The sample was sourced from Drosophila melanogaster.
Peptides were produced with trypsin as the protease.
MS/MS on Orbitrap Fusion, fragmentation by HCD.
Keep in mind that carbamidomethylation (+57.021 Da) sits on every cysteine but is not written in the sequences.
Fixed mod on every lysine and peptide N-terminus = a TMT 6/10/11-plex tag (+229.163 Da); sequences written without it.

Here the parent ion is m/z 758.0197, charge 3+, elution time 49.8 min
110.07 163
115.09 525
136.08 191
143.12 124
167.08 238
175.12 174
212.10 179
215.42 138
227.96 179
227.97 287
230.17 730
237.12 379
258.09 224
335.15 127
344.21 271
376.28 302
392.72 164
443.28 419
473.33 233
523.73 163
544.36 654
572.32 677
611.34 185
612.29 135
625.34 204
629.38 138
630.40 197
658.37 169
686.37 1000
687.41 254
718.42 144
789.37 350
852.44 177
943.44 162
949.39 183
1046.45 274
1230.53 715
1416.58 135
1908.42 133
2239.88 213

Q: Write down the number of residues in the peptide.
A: Number of residues: 18.

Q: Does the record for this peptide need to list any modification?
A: Negative.

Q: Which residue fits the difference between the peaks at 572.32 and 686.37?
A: The gap amounts to 114.05; the matching residue is asparagine (N) at residue mass 114.04.

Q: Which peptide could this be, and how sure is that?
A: NVENPCVPSPCGPNSVCR 0.99

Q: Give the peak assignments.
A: 175.12 (y1), 335.15 (y2), 789.37 (y7), 949.39 (y8), 1046.45 (y9), 523.73 (y9^2), 1230.53 (y11), 344.21 (b1), 443.28 (b2), 572.32 (b3), 686.37 (b4), 943.44 (b6), 658.37 (a4), 230.17 (whole tag)

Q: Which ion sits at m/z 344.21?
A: The identity of the m/z 344.21 peak is b1: the first residue (N), charge 1+.

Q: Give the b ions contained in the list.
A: b1, b2, b3, b4 and b6.

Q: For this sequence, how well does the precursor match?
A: Compared with the calculated m/z (758.0205), the error amounts to -1.1 ppm.